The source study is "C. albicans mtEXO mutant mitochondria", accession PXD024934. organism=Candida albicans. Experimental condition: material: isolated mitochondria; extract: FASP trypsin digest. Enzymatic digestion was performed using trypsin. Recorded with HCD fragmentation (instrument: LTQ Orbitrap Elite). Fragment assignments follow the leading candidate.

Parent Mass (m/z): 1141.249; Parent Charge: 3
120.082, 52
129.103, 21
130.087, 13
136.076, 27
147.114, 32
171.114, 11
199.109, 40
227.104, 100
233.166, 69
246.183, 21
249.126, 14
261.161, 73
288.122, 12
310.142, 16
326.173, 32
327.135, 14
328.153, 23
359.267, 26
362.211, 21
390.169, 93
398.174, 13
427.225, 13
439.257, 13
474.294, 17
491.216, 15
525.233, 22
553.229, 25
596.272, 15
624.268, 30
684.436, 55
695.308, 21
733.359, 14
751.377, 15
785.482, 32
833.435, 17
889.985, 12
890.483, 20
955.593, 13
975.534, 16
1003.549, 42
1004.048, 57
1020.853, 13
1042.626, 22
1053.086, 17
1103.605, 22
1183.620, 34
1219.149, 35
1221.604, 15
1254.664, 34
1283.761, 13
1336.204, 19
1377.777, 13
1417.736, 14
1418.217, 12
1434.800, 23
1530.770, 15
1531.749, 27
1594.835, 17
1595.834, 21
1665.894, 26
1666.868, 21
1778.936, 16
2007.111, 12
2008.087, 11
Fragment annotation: y1 at 147.114 | y2 at 246.183 | y3 at 359.267 | y4 at 474.294 | y6 at 684.436 | y7 at 785.482 | y9 at 955.593 | y10 at 1042.626 | y13 at 1377.777 | y14 at 1434.800 | y15 at 1594.835 | y16 at 1665.894 | y16++ at 833.435 | y17 at 1778.936 | y17++ at 889.985 | y20++ at 1003.549 | y21++ at 1053.086 | y22++ at 1103.605 | y23++ at 1183.620 | y24++ at 1219.149 | y25++ at 1254.664 | y26++ at 1336.204 | y27++ at 1417.736 | y29++ at 1530.770 | y29+++ at 1020.853 | b2 at 261.161 | b3 at 362.211 | b6 at 751.377 | y1-H2O at 129.103 | y1-NH3 at 130.087 | b6-H2O at 733.359 | a2 at 233.166 | int GI at 171.114 | int TP at 199.109 | int PE at 227.104 | int FT at 249.126 | int TPE-H2O at 310.142 | int PLD at 326.173 | int YY at 327.135 | int TPE at 328.153 | int PEY at 390.169 | int YYA at 398.174 | int TPLD at 427.225 | int PLDL at 439.257 | int TPEY at 491.216 | int PEYYA at 624.268 | int PEYYAA at 695.308 | F immonium at 120.082 | Y immonium at 136.076 | y17++ iso1 at 890.483 | y20++ iso1 at 1004.048 | y15 iso1 at 1595.834
What it could be:
1. LFTPEYYAAC(+57.02)TVGGIIAC(+57.02)GPTHSAVTPLDLVK - very strong, 99%
Formula: C155H241N37O46S2; Matched intensity: 88%; Backbone bonds with an ion: 23 of 31; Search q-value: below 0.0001; Protein: Mitochondrial thiamine pyrophosphate carrier 1 (CAALFM_C209590CA, Q59YD1); Position in protein: 44-75; Taxon: Candida albicans; Measured neutral mass: 3420.725 Da